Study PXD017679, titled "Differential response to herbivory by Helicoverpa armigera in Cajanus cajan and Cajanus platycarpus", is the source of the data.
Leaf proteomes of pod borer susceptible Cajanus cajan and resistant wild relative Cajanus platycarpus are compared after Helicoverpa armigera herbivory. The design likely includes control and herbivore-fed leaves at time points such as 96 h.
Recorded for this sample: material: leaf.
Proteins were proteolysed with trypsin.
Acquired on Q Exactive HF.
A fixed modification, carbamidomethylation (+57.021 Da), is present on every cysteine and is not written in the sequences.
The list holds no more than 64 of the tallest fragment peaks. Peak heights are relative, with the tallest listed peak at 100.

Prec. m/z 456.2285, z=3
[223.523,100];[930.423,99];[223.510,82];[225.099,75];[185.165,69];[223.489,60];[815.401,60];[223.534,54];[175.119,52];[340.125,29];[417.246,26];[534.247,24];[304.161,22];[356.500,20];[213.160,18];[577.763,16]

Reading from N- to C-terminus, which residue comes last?
That is arginine (R).

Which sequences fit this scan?
LVSHDSSSHIER (very strong)

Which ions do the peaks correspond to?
[(175.119, "y1"), (304.161, "y2"), (417.246, "y3"), (815.401, "y7"), (930.423, "y8"), (534.247, "y9^2+"), (356.500, "y9^3+"), (577.763, "y10^2+"), (213.160, "b2"), (185.165, "a2"), (225.099, "int(SH)"), (340.125, "int(SHD)")]